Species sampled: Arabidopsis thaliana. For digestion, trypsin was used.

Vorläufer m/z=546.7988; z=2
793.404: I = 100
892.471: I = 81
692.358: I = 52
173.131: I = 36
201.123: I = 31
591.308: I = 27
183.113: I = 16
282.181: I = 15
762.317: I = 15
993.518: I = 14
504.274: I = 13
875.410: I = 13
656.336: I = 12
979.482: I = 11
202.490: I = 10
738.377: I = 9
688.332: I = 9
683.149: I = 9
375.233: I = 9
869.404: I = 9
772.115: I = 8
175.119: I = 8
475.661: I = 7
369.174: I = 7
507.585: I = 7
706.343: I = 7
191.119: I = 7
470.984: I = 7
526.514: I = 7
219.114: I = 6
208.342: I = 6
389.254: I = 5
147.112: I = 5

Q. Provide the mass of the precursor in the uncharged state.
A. 1091.583 Da, obtained as 2 × (m/z − 1.00728).

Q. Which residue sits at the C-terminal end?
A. Arginine, symbol R.

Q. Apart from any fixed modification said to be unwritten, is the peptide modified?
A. No reportable modification.

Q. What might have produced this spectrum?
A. VTVTTSEISR [confident, 99%]

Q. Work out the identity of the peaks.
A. a2 173.131 | y1 175.119 | b2-H2O 183.113 | b2 201.123 | b3-H2O 282.181 | y3 375.233 | y4 504.274 | y5 591.308 | y6 692.358 | y7 793.404 | y8 892.471 | y9 993.518

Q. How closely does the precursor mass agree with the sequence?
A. By calculation the m/z is 546.7984, which means an error of +0.7 ppm.

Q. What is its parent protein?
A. Ribosomal RNA-processing protein 17 (At1g11240, A0A654E8Y1), residues 127 to 136 (not unique: other genes encoding it, 2).

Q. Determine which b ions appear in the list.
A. b2.